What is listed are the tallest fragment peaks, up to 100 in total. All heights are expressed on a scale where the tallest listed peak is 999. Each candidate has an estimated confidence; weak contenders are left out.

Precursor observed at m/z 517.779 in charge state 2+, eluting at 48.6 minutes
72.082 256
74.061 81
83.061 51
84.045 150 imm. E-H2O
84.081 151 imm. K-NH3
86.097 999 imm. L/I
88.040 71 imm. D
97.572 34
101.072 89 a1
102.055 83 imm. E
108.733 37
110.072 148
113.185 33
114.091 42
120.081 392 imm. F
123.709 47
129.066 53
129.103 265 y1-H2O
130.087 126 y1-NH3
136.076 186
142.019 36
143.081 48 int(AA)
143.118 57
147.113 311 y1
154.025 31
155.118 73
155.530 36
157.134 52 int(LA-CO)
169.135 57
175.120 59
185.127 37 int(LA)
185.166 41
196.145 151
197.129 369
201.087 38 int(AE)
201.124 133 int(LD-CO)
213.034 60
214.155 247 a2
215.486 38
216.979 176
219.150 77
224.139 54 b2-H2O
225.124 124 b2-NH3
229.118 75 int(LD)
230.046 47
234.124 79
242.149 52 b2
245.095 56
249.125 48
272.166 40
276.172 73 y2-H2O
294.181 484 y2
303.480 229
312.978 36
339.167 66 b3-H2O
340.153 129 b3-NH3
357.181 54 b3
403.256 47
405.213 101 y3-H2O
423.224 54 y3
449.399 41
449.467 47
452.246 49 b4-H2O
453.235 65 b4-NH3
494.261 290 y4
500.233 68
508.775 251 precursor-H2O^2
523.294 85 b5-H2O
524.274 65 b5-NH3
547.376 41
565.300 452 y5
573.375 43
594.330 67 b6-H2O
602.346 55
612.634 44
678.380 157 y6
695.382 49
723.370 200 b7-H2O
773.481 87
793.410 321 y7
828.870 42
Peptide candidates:
  QLDLAAEFK [0.99]
Mods: none
Formula: C47H75N11O15
Calculated monoisotopic mass: 1033.5444 Da
Cleavages seen: 7 of 8
Order not fixed by the main ion series: Q1-L2

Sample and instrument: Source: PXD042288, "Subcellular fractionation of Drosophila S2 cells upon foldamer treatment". Organism(s): Drosophila melanogaster. Conditions of this sample: material: cultured cells; medium: Schneider's Drosophila medium; time: 48 h. Proteins were subjected to digestion with trypsin. How were the spectra acquired? On Q Exactive HF, using HCD.